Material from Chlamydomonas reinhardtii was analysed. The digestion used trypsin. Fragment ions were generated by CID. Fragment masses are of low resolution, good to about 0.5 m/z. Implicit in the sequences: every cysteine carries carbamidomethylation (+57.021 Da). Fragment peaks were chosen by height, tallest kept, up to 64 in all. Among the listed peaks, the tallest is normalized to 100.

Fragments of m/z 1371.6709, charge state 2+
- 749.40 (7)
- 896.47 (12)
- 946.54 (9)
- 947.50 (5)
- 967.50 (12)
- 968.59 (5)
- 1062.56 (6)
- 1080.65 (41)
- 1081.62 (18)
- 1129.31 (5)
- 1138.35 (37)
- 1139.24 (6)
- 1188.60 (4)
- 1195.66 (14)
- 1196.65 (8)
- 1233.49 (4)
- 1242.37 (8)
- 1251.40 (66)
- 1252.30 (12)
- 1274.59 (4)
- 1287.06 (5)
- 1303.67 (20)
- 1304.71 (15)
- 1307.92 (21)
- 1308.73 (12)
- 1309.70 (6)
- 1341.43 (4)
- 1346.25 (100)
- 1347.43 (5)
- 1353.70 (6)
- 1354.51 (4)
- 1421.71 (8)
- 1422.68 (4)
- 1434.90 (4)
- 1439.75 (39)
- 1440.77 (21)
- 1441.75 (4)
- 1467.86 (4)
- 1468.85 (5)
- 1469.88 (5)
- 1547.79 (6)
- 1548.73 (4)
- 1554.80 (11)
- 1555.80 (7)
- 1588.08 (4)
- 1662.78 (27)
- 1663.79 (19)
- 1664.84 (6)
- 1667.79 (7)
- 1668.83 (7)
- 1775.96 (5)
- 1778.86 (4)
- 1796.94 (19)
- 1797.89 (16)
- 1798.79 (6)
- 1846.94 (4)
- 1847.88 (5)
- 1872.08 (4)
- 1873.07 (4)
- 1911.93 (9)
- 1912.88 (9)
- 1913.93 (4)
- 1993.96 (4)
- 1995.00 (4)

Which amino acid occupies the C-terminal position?
R, that is, arginine.

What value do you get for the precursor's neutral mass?
Evaluating 2 × (m/z − 1.00728) gives 2741.327 Da.

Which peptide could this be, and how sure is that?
{"KLPEPHEDELDMLDLAFGLTDTSR": "very strong, 99%"}

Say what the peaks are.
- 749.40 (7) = y_7
- 896.47 (12) = y_8
- 946.54 (9) = b_8
- 947.50 (5) = b_8 iso1
- 967.50 (12) = y_9
- 968.59 (5) = y_9 iso1
- 1062.56 (6) = y_10-H2O
- 1080.65 (41) = y_10
- 1081.62 (18) = y_10 iso1
- 1129.31 (5) = unknown
- 1138.35 (37) = y_20 2+
- 1139.24 (6) = unknown
- 1188.60 (4) = b_10
- 1195.66 (14) = y_11
- 1196.65 (8) = y_11 iso1
- 1233.49 (4) = unknown
- 1242.37 (8) = unknown
- 1251.40 (66) = y_22 2+
- 1252.30 (12) = unknown
- 1274.59 (4) = unknown
- 1287.06 (5) = unknown
- 1303.67 (20) = b_11
- 1304.71 (15) = b_11 iso1
- 1307.92 (21) = y_23 2+
- 1308.73 (12) = y_12
- 1309.70 (6) = y_12 iso1
- 1341.43 (4) = unknown
- 1346.25 (100) = unknown
- 1347.43 (5) = unknown
- 1353.70 (6) = unknown
- 1354.51 (4) = unknown
- 1421.71 (8) = y_13-H2O
- 1422.68 (4) = unknown
- 1434.90 (4) = unknown
- 1439.75 (39) = y_13
- 1440.77 (21) = y_13 iso1
- 1441.75 (4) = unknown
- 1467.86 (4) = unknown
- 1468.85 (5) = unknown
- 1469.88 (5) = unknown
- 1547.79 (6) = b_13
- 1548.73 (4) = b_13 iso1
- 1554.80 (11) = y_14
- 1555.80 (7) = y_14 iso1
- 1588.08 (4) = unknown
- 1662.78 (27) = b_14
- 1663.79 (19) = b_14 iso1
- 1664.84 (6) = unknown
- 1667.79 (7) = y_15
- 1668.83 (7) = y_15 iso1
- 1775.96 (5) = b_15
- 1778.86 (4) = y_16-H2O
- 1796.94 (19) = y_16
- 1797.89 (16) = y_16 iso1
- 1798.79 (6) = unknown
- 1846.94 (4) = b_16
- 1847.88 (5) = b_16 iso1
- 1872.08 (4) = unknown
- 1873.07 (4) = unknown
- 1911.93 (9) = y_17
- 1912.88 (9) = y_17 iso1
- 1913.93 (4) = unknown
- 1993.96 (4) = b_17
- 1995.00 (4) = b_17 iso1